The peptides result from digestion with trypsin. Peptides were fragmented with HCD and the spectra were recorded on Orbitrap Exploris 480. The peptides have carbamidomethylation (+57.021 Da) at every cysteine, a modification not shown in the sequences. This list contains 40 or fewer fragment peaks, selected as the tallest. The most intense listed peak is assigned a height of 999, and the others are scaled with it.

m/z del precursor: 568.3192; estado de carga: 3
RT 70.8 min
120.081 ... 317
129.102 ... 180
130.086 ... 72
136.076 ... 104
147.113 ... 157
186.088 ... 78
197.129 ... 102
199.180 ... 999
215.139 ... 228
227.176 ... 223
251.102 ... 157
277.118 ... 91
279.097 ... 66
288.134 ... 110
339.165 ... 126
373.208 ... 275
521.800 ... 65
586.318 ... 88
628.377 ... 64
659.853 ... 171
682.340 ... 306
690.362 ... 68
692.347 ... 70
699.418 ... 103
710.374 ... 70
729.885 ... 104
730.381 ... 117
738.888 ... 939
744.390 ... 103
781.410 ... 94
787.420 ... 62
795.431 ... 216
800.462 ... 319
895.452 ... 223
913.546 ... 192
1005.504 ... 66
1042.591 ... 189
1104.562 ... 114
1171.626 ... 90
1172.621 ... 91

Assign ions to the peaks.
  147.11 y1+ +K
  373.21 y3+ +PE
  628.38 y5+ +RV
  699.42 y6+ +A
  800.46 y7+ +T
  913.55 y8+ +I
  1042.59 y9+ +E
  521.80 y9++
  1171.63 y10+ +E
  586.32 y10++
  659.85 y11++ +F
  710.37 y12++ +T
  738.89 y13++ +G
  795.43 y14++ +I
  227.18 b2+ +II
  129.10 y1-H2O+
  130.09 y1-NH3+
  729.89 y13-H2O++
  730.38 y13-NH3++
  199.18 a2+
  197.13 internal VP
  215.14 internal IT
  277.12 internal FE
  120.08 imm F
  1172.62 y10+ M+1

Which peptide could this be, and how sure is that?
#1 IIGTFEEITARVPEK [99%]

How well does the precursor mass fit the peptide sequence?
Using the theoretical m/z of 568.3173, one obtains an error of +3.3 ppm.

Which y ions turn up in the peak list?
y1, y3, y5, y6, y7, y8, y9, y10, y11, y12, y13 and y14.

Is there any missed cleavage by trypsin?
Yes; the enzyme missed 1, after R11.